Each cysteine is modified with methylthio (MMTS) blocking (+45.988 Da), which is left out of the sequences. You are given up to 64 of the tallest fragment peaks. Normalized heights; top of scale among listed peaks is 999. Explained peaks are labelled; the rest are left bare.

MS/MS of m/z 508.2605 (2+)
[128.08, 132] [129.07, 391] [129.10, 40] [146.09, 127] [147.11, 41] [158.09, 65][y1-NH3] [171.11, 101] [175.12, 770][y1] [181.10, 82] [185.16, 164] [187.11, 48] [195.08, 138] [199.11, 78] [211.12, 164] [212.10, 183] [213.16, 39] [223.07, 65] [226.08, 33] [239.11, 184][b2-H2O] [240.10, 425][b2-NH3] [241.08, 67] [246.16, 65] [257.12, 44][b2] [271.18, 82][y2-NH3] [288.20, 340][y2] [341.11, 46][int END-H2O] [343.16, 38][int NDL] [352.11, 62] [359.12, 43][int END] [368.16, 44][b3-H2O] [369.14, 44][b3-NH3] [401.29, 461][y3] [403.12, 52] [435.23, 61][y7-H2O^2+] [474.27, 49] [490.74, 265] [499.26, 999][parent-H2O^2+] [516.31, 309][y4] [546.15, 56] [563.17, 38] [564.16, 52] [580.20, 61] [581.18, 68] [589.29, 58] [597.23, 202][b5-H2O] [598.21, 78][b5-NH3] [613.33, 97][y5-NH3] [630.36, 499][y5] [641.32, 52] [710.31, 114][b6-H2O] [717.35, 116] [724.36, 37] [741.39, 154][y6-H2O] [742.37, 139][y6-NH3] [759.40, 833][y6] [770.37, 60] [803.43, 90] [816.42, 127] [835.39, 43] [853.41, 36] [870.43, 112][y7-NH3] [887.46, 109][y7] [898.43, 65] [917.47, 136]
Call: QQENDLIR
Reliability: 0.99
Modified residues: none
Calculated mass: 1014.5094 Da
Cleavages seen: 7 of 7
Source protein: Ribosomal protein L30 ferredoxin-like fold domain-containing protein (AXG93_4492s1460, A0A176W789)
Order taken from the database: none

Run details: Sample source (organism): Marchantia polymorpha. The sample was digested using trypsin. Acquired on Orbitrap Exploris 480 with HCD.